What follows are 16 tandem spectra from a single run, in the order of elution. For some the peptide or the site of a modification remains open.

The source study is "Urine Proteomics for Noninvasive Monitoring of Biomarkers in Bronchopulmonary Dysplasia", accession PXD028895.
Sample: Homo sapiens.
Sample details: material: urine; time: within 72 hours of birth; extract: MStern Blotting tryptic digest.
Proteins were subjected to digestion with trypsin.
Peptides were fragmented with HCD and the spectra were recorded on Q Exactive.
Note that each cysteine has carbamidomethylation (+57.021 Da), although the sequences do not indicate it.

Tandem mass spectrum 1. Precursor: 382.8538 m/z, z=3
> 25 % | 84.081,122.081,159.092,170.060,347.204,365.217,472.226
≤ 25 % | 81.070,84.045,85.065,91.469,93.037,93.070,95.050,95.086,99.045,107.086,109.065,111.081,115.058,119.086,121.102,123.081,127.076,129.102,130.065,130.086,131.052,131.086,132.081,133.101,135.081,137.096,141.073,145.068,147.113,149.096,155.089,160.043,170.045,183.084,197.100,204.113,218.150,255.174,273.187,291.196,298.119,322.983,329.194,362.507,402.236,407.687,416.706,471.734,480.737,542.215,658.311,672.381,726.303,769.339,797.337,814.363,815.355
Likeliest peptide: WQCNRPSAK 0.99
Mods: only the fixed ones | Chemical formula: C48H75N17O14S | Source protein: Ephrin-A1 (EFNA1, P20827)
Explained peaks: immonium Q-NH3 (84.045), immonium K-NH3 (84.081), y1-H2O (129.102), y1-NH3 (130.086), y1 (147.113), immonium W (159.092), y2 (218.150), b2-NH3 (298.119), y4 (402.236), y7(2+) (416.706), y8-H2O(2+) (471.734), y8-NH3(2+) (472.226), y8(2+) (480.737), y6 (672.381)

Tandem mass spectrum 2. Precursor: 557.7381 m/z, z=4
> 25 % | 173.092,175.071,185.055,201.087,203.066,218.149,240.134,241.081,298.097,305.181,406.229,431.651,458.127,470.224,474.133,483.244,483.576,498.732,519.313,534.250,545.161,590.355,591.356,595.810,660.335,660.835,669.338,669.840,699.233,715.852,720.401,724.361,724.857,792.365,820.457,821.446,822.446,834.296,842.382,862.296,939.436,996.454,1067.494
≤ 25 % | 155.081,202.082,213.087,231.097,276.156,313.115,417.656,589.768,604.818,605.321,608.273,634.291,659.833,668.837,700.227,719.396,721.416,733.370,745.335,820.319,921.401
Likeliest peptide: CHCSPGYVAEAGPPHCTAKE 0.99
Mods: only the fixed ones | Chemical formula: C92H138N28O31S3 | Source protein: Latent-transforming growth factor beta-binding protein 2 (LTBP2, Q14767)
Explained peaks: y2 (276.156), b2 (298.097), b7(2+) (431.651), b3 (458.127), y8(2+) (470.224), y9(2+) (498.732), y10(2+) (534.250), b4 (545.161), y11-H2O(2+) (589.768), y5 (608.273), y12(2+) (634.291), b6 (699.233), y6 (745.335), y7 (842.382), b7 (862.296), y8 (939.436), y9 (996.454), y10 (1067.494)

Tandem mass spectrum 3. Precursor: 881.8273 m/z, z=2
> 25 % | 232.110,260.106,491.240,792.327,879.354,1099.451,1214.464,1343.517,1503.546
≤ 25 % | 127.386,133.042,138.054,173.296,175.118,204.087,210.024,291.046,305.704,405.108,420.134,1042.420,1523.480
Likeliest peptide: CVCEDGYSGEDCGVR 0.99
Mods: only the fixed ones | Chemical formula: C67H103N21O29S3 | Source protein: Tenascin-X (TNXB, P22105)
Explained peaks: a1 (133.042), y1 (175.118), a2 (232.110), b2 (260.106), internal CED (405.108), b3 (420.134), y4 (491.240), y7 (792.327), y8 (879.354), y9 (1042.420), y10 (1099.451), y11 (1214.464), y12 (1343.517), y13 (1503.546)

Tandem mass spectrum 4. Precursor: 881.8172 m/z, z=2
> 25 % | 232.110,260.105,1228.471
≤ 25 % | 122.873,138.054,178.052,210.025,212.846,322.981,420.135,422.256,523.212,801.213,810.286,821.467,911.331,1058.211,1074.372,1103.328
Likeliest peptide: CVCDPGYTGDDCGMR 0.90
Mods: only the fixed ones | Chemical formula: C67H103N21O27S4 | Source protein: Tenascin-X (TNXB, P22105)
Explained peaks: a2 (232.110), b2 (260.105), b3 (420.135), y4 (523.212), y7 (810.286), y8 (911.331), y11 (1228.471)

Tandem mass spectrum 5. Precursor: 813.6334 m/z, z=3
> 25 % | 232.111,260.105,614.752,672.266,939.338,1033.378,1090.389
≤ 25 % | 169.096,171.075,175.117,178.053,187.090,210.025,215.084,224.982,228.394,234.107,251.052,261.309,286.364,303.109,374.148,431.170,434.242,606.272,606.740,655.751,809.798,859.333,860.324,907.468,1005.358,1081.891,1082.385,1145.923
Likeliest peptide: CVNGMCVCDDGYTGEDCRDR 0.99
Mods: only the fixed ones | Chemical formula: C91H143N31O38S5 | Source protein: Tenascin (TNC, P24821)
Explained peaks: y1 (175.117), a2 (232.111), b2 (260.105), internal NGM (303.109), b3 (374.148), b4 (431.170), y4 (606.272), y10(2+) (614.752), y11(2+) (672.266), y13(2+) (809.798), y14(2+) (859.333), y15(2+) (939.338), y17(2+) (1033.378), y18-NH3(2+) (1081.891), y18-NH3(2+) M+1 (1082.385), y18(2+) (1090.389)

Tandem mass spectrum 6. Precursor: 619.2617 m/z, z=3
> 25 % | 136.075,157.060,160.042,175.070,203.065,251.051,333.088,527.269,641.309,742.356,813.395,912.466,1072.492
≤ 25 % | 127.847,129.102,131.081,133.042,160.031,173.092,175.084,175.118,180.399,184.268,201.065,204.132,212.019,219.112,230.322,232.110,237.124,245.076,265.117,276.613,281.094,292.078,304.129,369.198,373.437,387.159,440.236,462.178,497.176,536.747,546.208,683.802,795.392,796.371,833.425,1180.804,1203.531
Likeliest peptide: SDEGTYMCVATNSAGHR 0.99
Mods: only the fixed ones | Chemical formula: C73H114N24O29S2 | Source protein: Roundabout homolog 4 (ROBO4, Q8WZ75)
Explained peaks: immonium C(cam) (133.042), immonium Y (136.075), internal AT (173.092), a2 (175.070), y1 (175.118), b2 (203.065), internal TY-CO (237.124), internal DE (245.076), internal TY (265.117), internal MC (292.078), y3 (369.198), y4 (440.236), y5 (527.269), y10(2+) (536.747), y6 (641.309), y12(2+) (683.802), y7 (742.356), y8-H2O (795.392), y8-NH3 (796.371), y8 (813.395), y9 (912.466), y10 (1072.492), y11 (1203.531)

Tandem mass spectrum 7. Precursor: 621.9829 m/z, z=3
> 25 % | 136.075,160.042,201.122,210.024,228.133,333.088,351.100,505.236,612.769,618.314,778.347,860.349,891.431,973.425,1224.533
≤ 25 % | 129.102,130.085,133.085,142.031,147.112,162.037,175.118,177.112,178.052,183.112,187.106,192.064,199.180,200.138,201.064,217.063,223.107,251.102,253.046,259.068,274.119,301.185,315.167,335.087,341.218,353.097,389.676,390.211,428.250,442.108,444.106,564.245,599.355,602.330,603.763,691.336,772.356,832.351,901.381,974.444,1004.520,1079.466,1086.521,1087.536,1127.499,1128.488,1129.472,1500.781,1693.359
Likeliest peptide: VSLNILPPEEEEETHK 0.90
Mods: none | Chemical formula: C81H130N20O30 | Source protein: Trem-like transcript 1 protein (TREML1, Q86YW5)
Explained peaks: y1-H2O (129.102), y1-NH3 (130.085), y1 (147.112), b2 (187.106), y9(2+) (564.245), y10-H2O(2+) (603.763), y10(2+) (612.769), y6 (772.356), y7 (901.381), y9 (1127.499), y10 (1224.533)

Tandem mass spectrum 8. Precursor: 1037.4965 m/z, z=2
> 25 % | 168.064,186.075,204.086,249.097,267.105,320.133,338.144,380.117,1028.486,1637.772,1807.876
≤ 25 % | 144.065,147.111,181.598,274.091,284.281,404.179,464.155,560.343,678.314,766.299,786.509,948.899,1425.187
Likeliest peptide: EHAVEGDCDFQLLKLDGK 0.90
Mods: only the fixed ones | Chemical formula: C89H140N24O31S | Source protein: Alpha-2-HS-glycoprotein (AHSG, P02765)
Explained peaks: y1 (147.111), b2-H2O (249.097), b2 (267.105), b3-H2O (320.133), b3 (338.144), y5 (560.343), y7 (786.509), precursor-H2O(2+) (1028.486), y14 (1637.772), y16 (1807.876)

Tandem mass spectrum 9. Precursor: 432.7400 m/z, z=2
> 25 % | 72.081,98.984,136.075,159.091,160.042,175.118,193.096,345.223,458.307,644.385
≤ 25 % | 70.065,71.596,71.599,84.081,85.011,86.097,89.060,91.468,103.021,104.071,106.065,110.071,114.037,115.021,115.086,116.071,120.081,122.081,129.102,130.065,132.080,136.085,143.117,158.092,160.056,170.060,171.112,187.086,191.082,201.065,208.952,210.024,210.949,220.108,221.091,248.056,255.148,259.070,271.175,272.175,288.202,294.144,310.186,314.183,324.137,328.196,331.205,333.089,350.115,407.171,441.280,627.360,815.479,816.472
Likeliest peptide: GYWLGLR 0.98
Mods: none | Chemical formula: C42H61N11O9 | Source protein: C-type lectin domain family 4 member G (CLEC4G, Q6UXB4)
Explained peaks: immonium L/I (86.097), immonium Y (136.075), internal LG-CO (143.117), y1-NH3 (158.092), immonium W (159.091), internal LG (171.112), y1 (175.118), a2 (193.096), b2 (221.091), y2-NH3 (271.175), y2 (288.202), y5-NH3(2+) (314.183), y3-NH3 (328.196), y3 (345.223), b3 (407.171), y4-NH3 (441.280), y4 (458.307), y5-NH3 (627.360), y5 (644.385)

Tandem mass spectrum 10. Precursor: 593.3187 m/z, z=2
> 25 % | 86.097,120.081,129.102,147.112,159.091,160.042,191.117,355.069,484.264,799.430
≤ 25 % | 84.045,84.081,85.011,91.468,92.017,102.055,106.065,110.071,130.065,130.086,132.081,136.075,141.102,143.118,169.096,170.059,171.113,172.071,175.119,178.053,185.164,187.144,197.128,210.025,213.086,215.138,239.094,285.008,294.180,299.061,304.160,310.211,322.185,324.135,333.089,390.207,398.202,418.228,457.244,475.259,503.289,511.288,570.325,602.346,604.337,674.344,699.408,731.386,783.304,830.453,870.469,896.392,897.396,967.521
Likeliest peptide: AFPATQIYFK 0.99
Mods: none | Chemical formula: C59H84N12O14 | Source protein: Netrin receptor UNC5B (UNC5B, Q8IZJ1)
Explained peaks: immonium Q-NH3 (84.045), immonium K-NH3 (84.081), immonium L/I (86.097), immonium F (120.081), y1-H2O (129.102), y1-NH3 (130.086), immonium Y (136.075), y1 (147.112), a2 (191.117), y2 (294.180), internal PATQ (398.202), y3 (457.244), y8-H2O(2+) (475.259), y8(2+) (484.264), internal PATQI (511.288), y4 (570.325), internal PATQIY (674.344), y6 (799.430), y7 (870.469), y8 (967.521)

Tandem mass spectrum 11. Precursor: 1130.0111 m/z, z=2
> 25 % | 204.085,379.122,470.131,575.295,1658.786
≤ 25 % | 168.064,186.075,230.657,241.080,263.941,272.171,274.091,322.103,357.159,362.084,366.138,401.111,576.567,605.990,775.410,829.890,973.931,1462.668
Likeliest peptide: (-17.03)-QECSIPVCGQDQVTVAMTPR 0.90
Mods: cyclisation to pyroglutamate on the N-terminus | Chemical formula: C92H151N27O33S3 | Source protein: Prothrombin (F2, P00734)
Explained peaks: b2 (241.080), y2 (272.171), internal PVC (357.159), b3 (401.111), b4-H2O (470.131), y5 (575.295), y7 (775.410), y15(2+) (829.890), y13 (1462.668), y15 (1658.786)

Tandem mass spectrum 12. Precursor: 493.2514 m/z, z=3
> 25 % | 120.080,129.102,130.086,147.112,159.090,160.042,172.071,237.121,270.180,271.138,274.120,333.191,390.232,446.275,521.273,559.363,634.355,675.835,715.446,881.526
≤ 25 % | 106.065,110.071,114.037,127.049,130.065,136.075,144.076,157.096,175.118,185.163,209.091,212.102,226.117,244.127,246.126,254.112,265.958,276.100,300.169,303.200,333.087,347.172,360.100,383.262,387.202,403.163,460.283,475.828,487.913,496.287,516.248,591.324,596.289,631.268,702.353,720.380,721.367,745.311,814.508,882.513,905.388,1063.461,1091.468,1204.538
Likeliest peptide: ICLEDNVLMSGVK 0.99
Mods: only the fixed ones | Chemical formula: C62H108N16O21S2 | Source protein: Protein FAM3C (FAM3C, Q92520)
Explained peaks: y1-H2O (129.102), y1-NH3 (130.086), y1 (147.112), internal SGV-H2O (226.117), internal SGV (244.127), a2 (246.126), b2 (274.120), internal MSG (276.100), y3 (303.200), b3 (387.202), y4 (390.232), internal CLE (403.163), b4 (516.248), y5 (521.273), b5 (631.268), y6 (634.355), b6 (745.311)

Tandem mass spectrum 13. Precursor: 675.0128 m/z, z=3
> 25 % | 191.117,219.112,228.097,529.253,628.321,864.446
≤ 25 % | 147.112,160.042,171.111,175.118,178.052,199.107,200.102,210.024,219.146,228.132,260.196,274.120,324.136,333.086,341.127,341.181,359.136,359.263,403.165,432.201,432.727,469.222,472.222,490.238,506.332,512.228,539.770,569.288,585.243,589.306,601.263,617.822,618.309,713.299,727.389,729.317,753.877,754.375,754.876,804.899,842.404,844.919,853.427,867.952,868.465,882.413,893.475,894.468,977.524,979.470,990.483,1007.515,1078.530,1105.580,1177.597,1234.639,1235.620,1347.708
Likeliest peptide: AFVPTCIEQIHVVPPCR 0.99
Mods: only the fixed ones | Chemical formula: C90H143N25O24S2 | Source protein: Frizzled-6 (FZD6, O60353)
Explained peaks: internal PT-CO (171.111), y1 (175.118), a2 (191.117), internal PT (199.107), b2 (219.112), internal CI (274.120), internal PTC-H2O (341.127), internal PTC (359.136), internal CIE (403.165), y3 (432.201), y7(2+) (432.727), internal PTCI (472.222), y4-NH3 (512.228), y4 (529.253), y14(3+) (569.288), internal PTCIE (601.263), y10(2+) (617.822), y5 (628.321), y6 (727.389), internal PTCIEQ (729.317), y12(2+) (754.375), y12(2+) M+1 (754.876), y13(2+) (804.899), y14-NH3(2+) (844.919), y14(2+) (853.427), y7 (864.446), y8 (977.524), y9 (1105.580), y10 (1234.639), y11 (1347.708)

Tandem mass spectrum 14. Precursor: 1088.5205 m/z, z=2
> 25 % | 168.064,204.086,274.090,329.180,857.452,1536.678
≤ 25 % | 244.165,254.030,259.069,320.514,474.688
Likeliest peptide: EKAPDVFDWGSSGPLCVSPK 0.60; anything else 0.40
Explained peaks: y2 (244.165), b3 (329.180), y8 (857.452)

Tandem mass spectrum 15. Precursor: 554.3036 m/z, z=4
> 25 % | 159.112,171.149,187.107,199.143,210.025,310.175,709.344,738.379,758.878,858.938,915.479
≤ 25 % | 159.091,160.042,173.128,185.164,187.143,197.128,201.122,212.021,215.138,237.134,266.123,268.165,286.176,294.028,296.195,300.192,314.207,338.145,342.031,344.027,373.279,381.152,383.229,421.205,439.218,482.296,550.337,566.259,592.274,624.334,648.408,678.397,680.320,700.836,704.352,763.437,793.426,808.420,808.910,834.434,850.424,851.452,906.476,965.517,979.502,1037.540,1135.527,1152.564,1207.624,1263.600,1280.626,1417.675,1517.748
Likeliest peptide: VVSVLTVVHQDWLNGKEYK 0.99
Mods: none | Chemical formula: C102H160N26O29 | Source protein: Immunoglobulin heavy constant gamma 2 (IGHG2, P01859)
Explained peaks: immonium W (159.091), internal VS-CO (159.112), a2 (171.149), internal TV-CO (173.128), internal VS (187.107), internal LT-CO (187.143), internal LT-H2O (197.128), b2 (199.143), internal TV (201.122), internal LT (215.138), internal VH (237.134), internal HQ (266.123), b3-H2O (268.165), b3 (286.176), internal VLT-H2O (296.195), internal SVL (300.192), y2 (310.175), internal VLT (314.207), internal HQD (381.152), y3-H2O (421.205), y3 (439.218), y5 (624.334), y11-NH3(2+) (700.836), y11(2+) (709.344), y6 (738.379), y12(2+) (758.878), y13(2+) (808.420), y7-NH3 (834.434), y14-NH3(2+) (850.424), y7 (851.452), y14(2+) (858.938), y15-H2O(2+) (906.476), y15(2+) (915.479), y8 (1037.540), y9 (1152.564), y10-NH3 (1263.600), y10 (1280.626), y11 (1417.675)

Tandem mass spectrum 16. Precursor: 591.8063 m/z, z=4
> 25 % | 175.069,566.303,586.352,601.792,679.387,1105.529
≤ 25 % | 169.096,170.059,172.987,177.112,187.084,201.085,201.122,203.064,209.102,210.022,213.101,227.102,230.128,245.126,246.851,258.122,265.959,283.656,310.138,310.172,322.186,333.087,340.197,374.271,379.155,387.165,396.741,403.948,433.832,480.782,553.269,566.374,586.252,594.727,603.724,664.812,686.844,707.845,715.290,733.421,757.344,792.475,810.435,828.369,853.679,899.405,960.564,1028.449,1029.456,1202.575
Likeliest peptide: DSPFIAHILPAPPDCFPDKVK 0.90
Mods: only the fixed ones | Chemical formula: C110H166N26O30S | Source protein: Filamin-C (FLNC, Q14315)
Explained peaks: a2 (175.069), b2 (203.064), internal PPD (310.138), internal IAH (322.186), y3 (374.271), y9(2+) (553.269), internal PFIAH (566.303), y5 (586.352), y10(2+) (601.792), internal PFIAHI (679.387), y6 (733.421), y9 (1105.529), y10 (1202.575)